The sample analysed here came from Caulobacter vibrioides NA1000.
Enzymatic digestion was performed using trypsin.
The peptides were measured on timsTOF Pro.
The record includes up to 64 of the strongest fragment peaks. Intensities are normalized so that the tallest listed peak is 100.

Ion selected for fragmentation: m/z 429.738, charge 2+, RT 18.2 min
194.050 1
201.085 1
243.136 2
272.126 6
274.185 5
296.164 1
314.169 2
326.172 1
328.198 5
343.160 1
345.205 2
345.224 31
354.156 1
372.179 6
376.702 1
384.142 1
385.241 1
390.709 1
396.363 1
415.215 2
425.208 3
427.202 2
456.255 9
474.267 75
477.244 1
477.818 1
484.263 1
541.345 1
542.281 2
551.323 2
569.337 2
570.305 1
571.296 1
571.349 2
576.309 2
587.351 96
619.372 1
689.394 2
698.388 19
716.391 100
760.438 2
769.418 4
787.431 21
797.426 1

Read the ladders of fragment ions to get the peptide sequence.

The neutral mass calculated from the precursor m/z 429.738 and charge 2+ is 857.461 Da.

y series | from C-terminus | start H2O + H+ (19.018):
y2 274.185: +255.167 = a gap that could be R + V
y3 345.224: +71.039 = A
y4 474.267: +129.043 = E
y5 587.351: +113.084 = L/I
y6 716.391: +129.040 = E
y7 787.431: +71.040 = A
From the end of the y ladder to the whole peptide (MH+): 71.04 = A

Putting the steps together: AAELEA{255.167}. This is not a full sequence. Each L may be isoleucine.

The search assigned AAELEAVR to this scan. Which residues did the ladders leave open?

- VR: calculated 255.170, observed 255.167
Total: 857.461 Da calculated, 857.461 Da from the precursor.

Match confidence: confident, 99%
Assignments:
y2	274.19
y3	345.22
y4	474.27
y5	587.35
y6	716.39
y7	787.43
b3	272.13
y3-17	328.20
y4-18	456.26
y5-18	569.34
y6-18	698.39
y7-18	769.42
AE internal	201.09
EL internal	243.14
AEL internal	314.17
ELE internal	372.18